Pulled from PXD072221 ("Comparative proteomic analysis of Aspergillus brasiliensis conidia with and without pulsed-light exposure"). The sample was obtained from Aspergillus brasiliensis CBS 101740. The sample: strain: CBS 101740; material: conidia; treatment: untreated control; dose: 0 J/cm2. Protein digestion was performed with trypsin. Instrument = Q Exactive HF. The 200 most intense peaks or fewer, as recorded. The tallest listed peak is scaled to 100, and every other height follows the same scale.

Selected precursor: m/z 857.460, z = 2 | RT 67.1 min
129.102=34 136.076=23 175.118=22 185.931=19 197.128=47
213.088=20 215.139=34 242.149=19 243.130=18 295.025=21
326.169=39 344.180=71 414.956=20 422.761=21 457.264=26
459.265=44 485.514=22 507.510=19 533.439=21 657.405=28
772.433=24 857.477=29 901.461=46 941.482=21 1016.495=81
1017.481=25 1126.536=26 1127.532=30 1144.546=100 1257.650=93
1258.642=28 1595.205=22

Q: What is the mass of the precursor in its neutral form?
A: 1712.905 Da, from (m/z − 1.00728) × 2.

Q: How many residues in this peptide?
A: It has 15 residues.

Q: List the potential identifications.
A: {"ITELLQDEDVVGNLR": 0.90}

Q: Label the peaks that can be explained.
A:
175.118,y1
197.128,b2-18
215.139,b2
242.149,internal LQ
243.130,internal EL
326.169,b3-18
344.180,b3
457.264,b4
459.265,y4
657.405,y6
772.433,y7
901.461,y8
1016.495,y9
1126.536,y10-18
1127.532,y10-17
1144.546,y10
1257.650,y11
1258.642,y11 M+1

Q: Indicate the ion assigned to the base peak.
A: The signal at m/z 1144.546 is annotated y10: the last 10 residues (QDEDVVGNLR), charge 1+.

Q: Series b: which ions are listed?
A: b2, b3 and b4.